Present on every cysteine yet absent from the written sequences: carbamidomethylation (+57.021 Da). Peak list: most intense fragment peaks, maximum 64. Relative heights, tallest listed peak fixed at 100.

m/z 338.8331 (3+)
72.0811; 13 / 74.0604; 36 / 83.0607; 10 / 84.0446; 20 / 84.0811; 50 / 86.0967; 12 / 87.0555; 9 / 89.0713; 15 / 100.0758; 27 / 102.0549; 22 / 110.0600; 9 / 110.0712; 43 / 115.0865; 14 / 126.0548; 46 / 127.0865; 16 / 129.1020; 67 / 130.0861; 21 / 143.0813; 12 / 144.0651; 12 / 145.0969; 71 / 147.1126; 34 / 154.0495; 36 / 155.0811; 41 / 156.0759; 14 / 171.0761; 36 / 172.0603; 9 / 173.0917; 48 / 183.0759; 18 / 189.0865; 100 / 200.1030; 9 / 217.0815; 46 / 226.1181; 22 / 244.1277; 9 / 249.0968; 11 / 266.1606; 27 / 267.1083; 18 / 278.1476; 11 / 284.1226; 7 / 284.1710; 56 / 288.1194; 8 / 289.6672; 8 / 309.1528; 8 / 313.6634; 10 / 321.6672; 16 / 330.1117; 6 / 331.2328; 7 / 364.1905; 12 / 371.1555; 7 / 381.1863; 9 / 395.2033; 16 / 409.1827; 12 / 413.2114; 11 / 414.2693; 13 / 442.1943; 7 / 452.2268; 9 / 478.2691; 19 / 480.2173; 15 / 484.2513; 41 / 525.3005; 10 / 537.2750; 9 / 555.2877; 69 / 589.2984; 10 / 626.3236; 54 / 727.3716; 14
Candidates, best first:
1. SEATAAAEHK (prob. 0.99)
Modified residues: none
Mass error: -0.3 ppm
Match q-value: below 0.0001
Species: Mytilus edulis
Neutral mass: 1013.477 Da
Residues the ladder does not order: S1-E2
Peaks accounted for: 74.06 [y1++]; 84.04 [imm E-H2O]; 84.08 [imm K-NH3]; 102.05 [imm E]; 110.07 [imm H]; 115.09 [int AA-CO]; 129.10 [y1-H2O]; 130.09 [y1-NH3]; 143.08 [int AA]; 145.10 [int AT-CO]; 147.11 [y1]; 155.08 [int AT-H2O]; 173.09 [int AT]; 189.09 [a2]; 217.08 [b2]; 226.12 [int ATA-H2O]; 244.13 [int ATA]; 249.10 [int EH-H2O]; 266.16 [y2-H2O]; 267.11 [int EH]; 278.15 [y5++]; 284.17 [y2]; 288.12 [b3]; 313.66 [y6++]; 364.19 [y7++]; 371.16 [b4-H2O]; 395.20 [y3-H2O]; 409.18 [int AAEH]; 413.21 [y3]; 442.19 [b5-H2O]; 484.25 [y4]; 537.28 [y5-H2O]; 555.29 [y5]; 626.32 [y6]; 727.37 [y7]

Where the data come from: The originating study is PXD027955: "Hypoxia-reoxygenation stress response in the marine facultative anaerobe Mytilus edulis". Sample: Mytilus edulis. The study tests how isolated mitochondria of the blue mussel respond to acute hypoxia-reoxygenation stress (10 min anoxia then 15 min reoxygenation) compared with normoxic controls. Enriched mitochondrial phosphoproteins were analysed by label-free LC-MS/MS in five biological replicates per condition. Recorded for this sample: material: digestive gland mitochondria; extract: phosphoprotein enrichment; treatment: hypoxia-reoxygenation (10 min anoxia, 15 min reoxygenation). The proteins were cleaved with trypsin. These spectra were measured on Q Exactive.